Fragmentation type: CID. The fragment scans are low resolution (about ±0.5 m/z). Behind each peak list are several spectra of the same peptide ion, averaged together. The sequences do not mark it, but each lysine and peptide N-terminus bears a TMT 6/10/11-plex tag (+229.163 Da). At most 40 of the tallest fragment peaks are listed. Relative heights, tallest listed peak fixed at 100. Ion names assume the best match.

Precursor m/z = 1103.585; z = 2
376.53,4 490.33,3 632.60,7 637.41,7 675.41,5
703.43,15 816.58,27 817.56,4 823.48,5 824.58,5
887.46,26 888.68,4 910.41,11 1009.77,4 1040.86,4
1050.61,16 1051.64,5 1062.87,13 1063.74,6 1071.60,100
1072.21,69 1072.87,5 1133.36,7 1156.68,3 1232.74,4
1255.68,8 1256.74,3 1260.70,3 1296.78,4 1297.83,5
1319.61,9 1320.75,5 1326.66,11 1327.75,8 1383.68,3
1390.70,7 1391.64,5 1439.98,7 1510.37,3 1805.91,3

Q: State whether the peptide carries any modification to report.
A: Yes, it is modified: oxidation on M9.

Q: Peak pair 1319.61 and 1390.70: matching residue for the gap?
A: The gap is 71.09, which matches alanine (A), residue mass 71.04.

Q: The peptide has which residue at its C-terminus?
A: Lysine (K).

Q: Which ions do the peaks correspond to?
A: 490.33 y2, 637.41 y3, 823.48 y4, 910.41 y5, 1009.77 y6, 1156.68 y7, 1319.61 y8, 1390.70 y9, 703.43 b5, 816.58 b6, 887.46 b7, 1050.61 b8, 1296.78 b10, 1383.68 b11, 675.41 a5, 817.56 b6 isotope, 1051.64 b8 isotope, 1320.75 y8 isotope, 1391.64 y9 isotope

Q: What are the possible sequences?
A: TAETALAYM[+15.9949]VSWFNK
Estimated probability: 99%

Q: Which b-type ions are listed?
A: b5, b6, b7, b8, b10 and b11.

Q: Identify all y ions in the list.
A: y2, y3, y4, y5, y6, y7, y8 and y9.

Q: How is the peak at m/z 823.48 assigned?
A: m/z 823.48 is labelled y4, which refers to the last 4 residues (WFNK), charge 1+.